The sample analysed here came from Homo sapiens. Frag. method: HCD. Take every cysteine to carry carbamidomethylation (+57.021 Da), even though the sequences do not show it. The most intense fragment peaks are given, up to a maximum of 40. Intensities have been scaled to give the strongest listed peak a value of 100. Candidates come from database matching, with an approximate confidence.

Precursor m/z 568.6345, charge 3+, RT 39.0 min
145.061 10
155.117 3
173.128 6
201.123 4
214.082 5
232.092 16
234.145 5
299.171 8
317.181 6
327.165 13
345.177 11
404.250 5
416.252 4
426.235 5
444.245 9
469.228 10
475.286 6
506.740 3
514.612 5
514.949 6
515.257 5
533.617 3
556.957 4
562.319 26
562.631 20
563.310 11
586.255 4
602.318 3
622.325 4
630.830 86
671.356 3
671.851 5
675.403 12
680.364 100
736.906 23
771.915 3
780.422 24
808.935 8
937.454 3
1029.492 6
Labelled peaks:
  680.36 y13 2+
  630.83 y12 2+
  562.32 y6
  780.42 y15 2+
  736.91 y14 2+
  562.63 precursor-H2O 3+
  232.09 b3
  327.17 b4-H2O
  675.40 y7
  345.18 b4
  145.06 b2
  444.25 b5
  808.94 y16 2+
  1029.49 b10
  317.18 a4
  173.13 int(SL-CO)
  475.29 y5
  214.08 b3-H2O
  234.15 y2
  426.24 b5-H2O
  404.25 y4
  671.85 y13-NH3 2+
  201.12 int(SL)
  416.25 a5
  771.92 y15-NH3 2+
  602.32 y11 2+
  671.36 y13-H2O 2+
  506.74 b10-NH3 2+
Peptide: SGSLVGRENELSAGLSK [99%]
Chemical formula: C70H122N22O27 | Calculated monoisotopic mass: 1702.8850 Da | Precursor error: -1.9 ppm | Share of listed intensity explained: 87% | Bonds covered: 11 of 16 | From protein: Geminin (GMNN, O75496) | Protein's organism: Homo sapiens